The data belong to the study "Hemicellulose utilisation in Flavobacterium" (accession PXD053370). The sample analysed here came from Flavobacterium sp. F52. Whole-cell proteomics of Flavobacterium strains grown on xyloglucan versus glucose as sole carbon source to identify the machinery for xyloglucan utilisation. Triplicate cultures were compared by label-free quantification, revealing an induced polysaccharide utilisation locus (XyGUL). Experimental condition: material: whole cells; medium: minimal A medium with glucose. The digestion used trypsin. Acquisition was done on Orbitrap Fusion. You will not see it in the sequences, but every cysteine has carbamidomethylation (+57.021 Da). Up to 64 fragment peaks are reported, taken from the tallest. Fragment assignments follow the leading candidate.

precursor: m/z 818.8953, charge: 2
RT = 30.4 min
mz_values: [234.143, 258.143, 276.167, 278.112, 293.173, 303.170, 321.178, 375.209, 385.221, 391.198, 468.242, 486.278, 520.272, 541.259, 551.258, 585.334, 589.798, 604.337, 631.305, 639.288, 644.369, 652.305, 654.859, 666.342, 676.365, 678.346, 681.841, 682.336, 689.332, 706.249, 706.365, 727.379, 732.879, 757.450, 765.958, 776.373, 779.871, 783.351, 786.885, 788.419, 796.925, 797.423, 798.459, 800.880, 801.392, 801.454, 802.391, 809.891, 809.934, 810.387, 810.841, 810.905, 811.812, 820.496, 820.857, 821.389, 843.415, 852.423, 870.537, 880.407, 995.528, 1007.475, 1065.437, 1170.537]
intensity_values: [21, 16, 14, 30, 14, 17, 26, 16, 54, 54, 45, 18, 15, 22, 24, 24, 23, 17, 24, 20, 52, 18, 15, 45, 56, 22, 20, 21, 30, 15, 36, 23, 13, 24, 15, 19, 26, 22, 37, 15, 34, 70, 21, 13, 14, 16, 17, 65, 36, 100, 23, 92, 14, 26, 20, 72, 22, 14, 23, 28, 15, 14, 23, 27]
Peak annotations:
234.143  y2 +SK
321.178  y3 +S
468.242  y4 +F
631.305  y5 +Y
385.221  b3 +RLD
585.334  b5 +TV
843.415  b7 +EE
303.170  y3-H2O
809.891  p-H2O(2+)
810.387  p-NH3(2+)
Proposed peptide: RLDTVEEYYFSSK (prob. 0.99)
Modified residues: none
Error: -1.2 ppm
Share of listed intensity explained: 22%
Bond coverage: 7 of 12
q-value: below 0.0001
Observed mass: 1635.776 Da